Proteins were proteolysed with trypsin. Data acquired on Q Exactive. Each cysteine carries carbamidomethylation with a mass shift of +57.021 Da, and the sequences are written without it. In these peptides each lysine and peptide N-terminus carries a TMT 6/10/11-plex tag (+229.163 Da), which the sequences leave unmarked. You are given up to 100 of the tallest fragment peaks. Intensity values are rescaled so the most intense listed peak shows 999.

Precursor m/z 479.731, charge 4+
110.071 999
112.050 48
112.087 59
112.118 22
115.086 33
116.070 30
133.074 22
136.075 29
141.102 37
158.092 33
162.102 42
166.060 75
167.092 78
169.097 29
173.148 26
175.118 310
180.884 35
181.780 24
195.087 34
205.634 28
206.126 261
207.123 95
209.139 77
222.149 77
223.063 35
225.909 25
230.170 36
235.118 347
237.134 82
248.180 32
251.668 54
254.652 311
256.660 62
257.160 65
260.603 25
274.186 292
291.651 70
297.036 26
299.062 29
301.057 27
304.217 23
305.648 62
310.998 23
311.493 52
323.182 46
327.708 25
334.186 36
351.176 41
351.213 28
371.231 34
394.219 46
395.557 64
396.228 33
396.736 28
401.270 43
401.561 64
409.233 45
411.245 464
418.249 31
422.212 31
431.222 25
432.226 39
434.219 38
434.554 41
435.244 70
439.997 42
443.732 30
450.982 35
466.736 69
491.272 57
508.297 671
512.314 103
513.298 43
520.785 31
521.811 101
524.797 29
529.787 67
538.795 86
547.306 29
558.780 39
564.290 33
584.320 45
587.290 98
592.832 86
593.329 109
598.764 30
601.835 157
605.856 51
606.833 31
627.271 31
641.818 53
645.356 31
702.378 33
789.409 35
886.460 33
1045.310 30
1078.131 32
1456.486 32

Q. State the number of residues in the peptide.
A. Residues: 14.

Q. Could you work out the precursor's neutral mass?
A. Computed: 1914.895 Da. Method: (m/z − 1.00728) × 4.

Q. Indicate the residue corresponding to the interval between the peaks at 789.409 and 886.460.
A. With a residue mass of 97.053, proline (P) matches the gap of 97.051.

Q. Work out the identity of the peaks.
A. y1 175.118, y2 274.186, y3 411.245, y3++ 206.126, y4 508.297, y4++ 254.652, y5 645.356, y5++ 323.182, y6 702.378, y7 789.409, y8 886.460, y8++ 443.732, b2++ 222.149, b3++ 305.648, b5++ 432.226, y1-NH3 158.092, y2-NH3 257.160, y3-NH3 394.219, y4-NH3 491.272, b3-H3PO4 512.314, b3-H3PO4++ 256.660, b6-H3PO4++ 466.736, b8-H3PO4++ 558.780, b8-H2O++ 598.764, b9-H3PO4++ 587.290, b9-H2O++ 627.271, int. GH-CO 167.092, int. GH 195.087, int. HP-CO 207.123, int. HV-CO 209.139, int. HP 235.118, int. HV 237.134, int. PHV 334.186, Imm-H 110.071, Imm-R-NH3 112.087, intact tag 230.170

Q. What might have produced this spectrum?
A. GRS(+79.97)PRS(+79.97)PSGHPHVR - very high

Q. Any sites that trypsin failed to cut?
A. 2 altogether: after R2 and R5.